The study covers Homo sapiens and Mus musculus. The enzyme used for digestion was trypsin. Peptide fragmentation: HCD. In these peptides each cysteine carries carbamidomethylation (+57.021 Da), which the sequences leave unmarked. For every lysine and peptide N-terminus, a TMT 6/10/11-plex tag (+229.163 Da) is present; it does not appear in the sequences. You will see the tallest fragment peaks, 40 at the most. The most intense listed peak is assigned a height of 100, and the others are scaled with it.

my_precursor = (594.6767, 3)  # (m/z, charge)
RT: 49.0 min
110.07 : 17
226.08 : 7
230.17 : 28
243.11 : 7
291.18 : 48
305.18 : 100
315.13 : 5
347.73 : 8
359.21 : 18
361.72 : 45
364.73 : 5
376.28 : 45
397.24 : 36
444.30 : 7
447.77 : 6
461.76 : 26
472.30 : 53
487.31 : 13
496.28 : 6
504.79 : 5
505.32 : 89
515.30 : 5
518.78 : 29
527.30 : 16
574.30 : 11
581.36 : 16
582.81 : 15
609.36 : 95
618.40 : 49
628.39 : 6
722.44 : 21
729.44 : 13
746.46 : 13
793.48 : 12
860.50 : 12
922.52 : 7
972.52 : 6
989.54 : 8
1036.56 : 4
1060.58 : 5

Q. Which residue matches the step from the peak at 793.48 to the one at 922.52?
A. The gap comes to 129.04. The residue that fits is glutamate (E), residue mass 129.04.

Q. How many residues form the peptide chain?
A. Number of residues: 11.

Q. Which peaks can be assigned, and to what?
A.
376.28 → y1
505.32 → y2
618.40 → y3
746.46 → y4
860.50 → y5
989.54 → y6
1060.58 → y7
359.21 → b1
472.30 → b2
609.36 → b3
305.18 → b3^2
722.44 → b4
361.72 → b4^2
793.48 → b5
397.24 → b5^2
922.52 → b6
461.76 → b6^2
1036.56 → b7
518.78 → b7^2
582.81 → b8^2
487.31 → y2-H2O
729.44 → y4-NH3
364.73 → y4-H2O^2
972.52 → y6-NH3
574.30 → b8-NH3^2
444.30 → a2
581.36 → a3
243.11 → int. NQ
315.13 → int. AEN
110.07 → Imm-H
230.17 → intact tag

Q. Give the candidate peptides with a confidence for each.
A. ELHLAENQIEK (99%)

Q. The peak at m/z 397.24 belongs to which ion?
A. m/z 397.24 is labelled b5^2, which refers to the first 5 residues (ELHLA), charge 2+.

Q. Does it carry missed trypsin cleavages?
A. Zero.